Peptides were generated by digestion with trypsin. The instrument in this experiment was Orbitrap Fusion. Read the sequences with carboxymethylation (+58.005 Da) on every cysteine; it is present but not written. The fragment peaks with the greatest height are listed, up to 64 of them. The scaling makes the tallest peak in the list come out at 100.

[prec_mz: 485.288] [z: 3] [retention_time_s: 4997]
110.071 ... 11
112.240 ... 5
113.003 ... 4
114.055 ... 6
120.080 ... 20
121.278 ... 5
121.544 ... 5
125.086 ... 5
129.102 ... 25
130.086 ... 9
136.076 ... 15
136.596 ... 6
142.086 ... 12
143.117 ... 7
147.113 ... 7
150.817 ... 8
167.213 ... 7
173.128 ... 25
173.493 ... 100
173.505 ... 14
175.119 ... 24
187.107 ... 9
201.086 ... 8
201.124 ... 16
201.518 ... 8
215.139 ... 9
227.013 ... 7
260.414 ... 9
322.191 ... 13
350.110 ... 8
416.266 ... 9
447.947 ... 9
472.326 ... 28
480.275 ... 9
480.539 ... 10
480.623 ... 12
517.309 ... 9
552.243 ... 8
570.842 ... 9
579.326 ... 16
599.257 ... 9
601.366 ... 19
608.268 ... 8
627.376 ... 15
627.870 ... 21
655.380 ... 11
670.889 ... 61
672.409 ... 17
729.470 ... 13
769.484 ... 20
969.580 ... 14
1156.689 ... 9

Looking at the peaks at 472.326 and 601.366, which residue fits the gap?
Taking the difference yields 129.040, in agreement with glutamate (E), residue mass 129.043.

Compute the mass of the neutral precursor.
Taking the proton mass 1.00728 off the m/z and then multiplying by 3 gives 1452.842 Da.

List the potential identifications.
LSQRPTVAELLAR
How sure: very strong, 99%

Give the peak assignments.
670.889 = y12^2+ | 472.326 = y4 | 173.128 = a2 | 175.119 = y1 | 601.366 = y5 | 672.409 = y6 | 201.124 = b2 | 627.376 = y11^2+ | 969.580 = y9 | 655.380 = y6-NH3

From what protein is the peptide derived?
Phosphatase and actin regulator 4 (PHACTR4, Q8IZ21), residues 627 to 639.

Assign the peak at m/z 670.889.
What appears at m/z 670.889 is y12^2+, namely the last 12 residues (SQRPTVAELLAR), charge 2+.

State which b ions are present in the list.
b2.

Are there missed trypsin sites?
Zero.